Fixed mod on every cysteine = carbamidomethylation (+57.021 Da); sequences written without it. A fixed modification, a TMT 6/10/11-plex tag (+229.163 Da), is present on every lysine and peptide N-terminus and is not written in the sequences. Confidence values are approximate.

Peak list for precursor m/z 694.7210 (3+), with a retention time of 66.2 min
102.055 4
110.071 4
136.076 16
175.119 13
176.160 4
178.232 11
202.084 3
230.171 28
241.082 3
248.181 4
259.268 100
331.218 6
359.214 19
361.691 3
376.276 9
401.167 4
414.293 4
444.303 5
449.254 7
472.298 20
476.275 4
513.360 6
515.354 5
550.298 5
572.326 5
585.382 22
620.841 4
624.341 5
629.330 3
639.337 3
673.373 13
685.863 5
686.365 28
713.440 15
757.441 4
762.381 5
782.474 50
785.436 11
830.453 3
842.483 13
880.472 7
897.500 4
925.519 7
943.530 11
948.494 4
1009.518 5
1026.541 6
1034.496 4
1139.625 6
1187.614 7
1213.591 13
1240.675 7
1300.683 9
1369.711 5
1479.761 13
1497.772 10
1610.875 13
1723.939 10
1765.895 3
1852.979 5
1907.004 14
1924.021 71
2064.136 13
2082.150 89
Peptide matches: {"EILQETIEDSYKR": "firm"}
Mods: only the fixed ones | Elemental formula: C86[13C]8H154N20[15N]2O30 | Calculated monoisotopic mass: 2081.1410 Da | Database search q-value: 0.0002 | From protein: Uncharacterized protein YdcI (ydcI, O31489) | Taxon: Bacillus subtilis | Order not shown by the fragments: S10-K12
Matched peaks:
parent: 2082.15
y4: 782.47
cleaved tag: 230.17
b3: 585.38
b2: 472.30
b1: 359.21
Y immonium: 136.08
b4: 713.44
y10-H2O: 1479.76
y1: 175.12
b5: 842.48
b6: 943.53
y10: 1497.77
y12: 1723.94
b9: 1300.68
y5 2+: 449.25
y8: 1240.68
y5-NH3: 880.47
b6-H2O: 925.52
y7: 1139.63
a1: 331.22
y6: 1026.54
y9: 1369.71
y6-NH3: 1009.52
a2: 444.30
y2-NH3: 515.35
y5: 897.50
E immonium: 102.06
y8 2+: 620.84
Probably mixed in: NIDNVYVSANPDFVER/3 at m/z 694.36, with y4 550.30, b3 572.33, b4 686.37, y6 762.38, b5 785.44, b6 948.49, y9 1034.50

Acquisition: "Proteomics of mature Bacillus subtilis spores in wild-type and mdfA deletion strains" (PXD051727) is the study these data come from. Organism of origin: Bacillus subtilis PY79. Experimental condition: strain: PY79; material: mature spores; extract: high pH reversed-phase peptide fraction; fraction: 2. Digestion: trypsin. The data come from Orbitrap Fusion.